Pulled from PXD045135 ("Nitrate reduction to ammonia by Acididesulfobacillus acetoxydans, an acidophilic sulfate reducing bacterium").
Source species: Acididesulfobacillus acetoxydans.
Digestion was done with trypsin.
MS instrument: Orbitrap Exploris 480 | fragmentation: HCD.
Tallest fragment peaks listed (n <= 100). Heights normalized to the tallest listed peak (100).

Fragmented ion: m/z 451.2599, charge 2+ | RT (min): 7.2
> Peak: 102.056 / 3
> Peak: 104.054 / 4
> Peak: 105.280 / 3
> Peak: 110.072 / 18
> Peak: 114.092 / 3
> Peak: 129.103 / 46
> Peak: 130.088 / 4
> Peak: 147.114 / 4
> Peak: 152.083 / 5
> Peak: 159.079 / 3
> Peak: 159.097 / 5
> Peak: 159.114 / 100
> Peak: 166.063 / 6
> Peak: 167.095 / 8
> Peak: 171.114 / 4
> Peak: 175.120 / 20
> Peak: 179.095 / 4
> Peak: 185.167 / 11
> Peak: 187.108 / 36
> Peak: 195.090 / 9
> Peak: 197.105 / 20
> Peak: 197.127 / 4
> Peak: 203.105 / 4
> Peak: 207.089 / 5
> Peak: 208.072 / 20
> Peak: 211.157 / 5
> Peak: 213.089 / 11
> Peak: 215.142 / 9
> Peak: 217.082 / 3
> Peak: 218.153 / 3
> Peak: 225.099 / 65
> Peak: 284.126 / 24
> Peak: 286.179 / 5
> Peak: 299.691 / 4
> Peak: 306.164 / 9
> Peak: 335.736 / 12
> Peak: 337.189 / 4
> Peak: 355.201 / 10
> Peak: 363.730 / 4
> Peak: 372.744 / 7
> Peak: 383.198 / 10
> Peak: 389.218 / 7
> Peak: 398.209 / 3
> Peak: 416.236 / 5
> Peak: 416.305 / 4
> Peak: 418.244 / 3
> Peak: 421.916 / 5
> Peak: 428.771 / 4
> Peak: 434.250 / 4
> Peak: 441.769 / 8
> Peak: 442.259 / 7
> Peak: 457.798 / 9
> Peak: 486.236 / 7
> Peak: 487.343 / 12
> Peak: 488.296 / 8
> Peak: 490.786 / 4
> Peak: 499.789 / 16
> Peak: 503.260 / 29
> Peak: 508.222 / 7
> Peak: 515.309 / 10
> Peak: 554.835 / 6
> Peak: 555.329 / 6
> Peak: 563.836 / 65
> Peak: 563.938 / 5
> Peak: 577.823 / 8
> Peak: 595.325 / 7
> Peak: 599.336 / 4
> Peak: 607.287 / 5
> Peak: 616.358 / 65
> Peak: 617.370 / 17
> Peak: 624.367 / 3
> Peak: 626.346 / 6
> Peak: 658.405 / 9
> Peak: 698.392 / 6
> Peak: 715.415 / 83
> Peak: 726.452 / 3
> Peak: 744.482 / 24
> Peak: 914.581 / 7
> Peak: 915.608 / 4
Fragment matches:
129.10,y1-H2O
130.09,y1-NH3
147.11,y1
159.11,a2
187.11,b2
218.15,y2
286.18,b3
389.22,y4
442.26,parent-H2O(2+)
486.24,y5-NH3
503.26,y5
698.39,y7-NH3
715.42,y7
Matches:
- SVVLNNGAK, 99%
PTMs: none
Molecular formula: C38H68N12O13
Share of listed intensity explained: 33%
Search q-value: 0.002
Apparently also in the isolation window: SHPDAVKEALRK/3 at m/z 450.92, with b2 225.10, y4 487.34, b5 508.22, b6 607.29, y6 744.48, y8 914.58